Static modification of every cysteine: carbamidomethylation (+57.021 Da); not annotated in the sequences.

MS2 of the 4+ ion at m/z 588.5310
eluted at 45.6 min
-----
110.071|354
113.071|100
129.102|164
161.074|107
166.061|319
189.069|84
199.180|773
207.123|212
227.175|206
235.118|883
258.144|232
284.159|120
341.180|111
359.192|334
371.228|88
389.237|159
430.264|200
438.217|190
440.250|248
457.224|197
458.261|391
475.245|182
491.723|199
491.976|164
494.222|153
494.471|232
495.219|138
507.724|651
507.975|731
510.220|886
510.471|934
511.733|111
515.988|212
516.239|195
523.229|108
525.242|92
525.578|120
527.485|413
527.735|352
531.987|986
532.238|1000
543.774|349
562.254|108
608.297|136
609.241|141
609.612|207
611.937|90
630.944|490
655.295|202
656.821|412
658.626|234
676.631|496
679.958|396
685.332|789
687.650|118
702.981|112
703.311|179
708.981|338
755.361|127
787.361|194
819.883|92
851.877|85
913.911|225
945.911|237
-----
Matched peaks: {"y19++++ isotope": 532.238, "y19++++": 531.987, "y12++": 685.332, "a2": 199.180, "y18++++ isotope": 507.975, "y18++++": 507.724, "y18+++": 676.631, "y17+++": 630.944, "y11++": 656.821, "immonium H": 110.071, "y9++": 543.774, "y19+++": 708.981, "y17++": 945.911, "y17-CH4SO++": 913.911, "b2": 227.175, "b9++": 491.723, "y12+++": 457.224, "y14++": 787.361, "y11+++": 438.217, "y8++": 475.245, "internal PHGMEG": 609.241, "y10++": 608.297, "y14-CH4SO++": 755.361, "y14+++ isotope": 525.578, "y15-CH4SO++": 819.883, "y14+++": 525.242, "y16+++": 611.937, "y15++": 851.877}
Proposed peptides:
* LLPHGMEGM(ox)GPEHSSARPERF, probability 0.98
Modified residues: oxidation on M9; Precursor mass error: +0.1 ppm; Share of listed intensity explained: 52%; Cleavages seen: 11 of 20; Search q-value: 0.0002; Stretches of unproven order: G8-M9, S14-F21

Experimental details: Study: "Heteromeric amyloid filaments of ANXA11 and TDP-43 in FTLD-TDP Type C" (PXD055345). Sample from Homo sapiens. Sarkosyl-insoluble filaments were extracted from cortex of individuals with FTLD-TDP Type C and analysed by chymotryptic peptide mass spectrometry. The aim was to identify the proteins that make up the filaments, including ANXA11 together with TDP-43. Runs are STAGE-tip peptide fractions from two individuals. Protease used: chymotrypsin. Fragment spectra were generated by HCD and measured on Q Exactive Plus.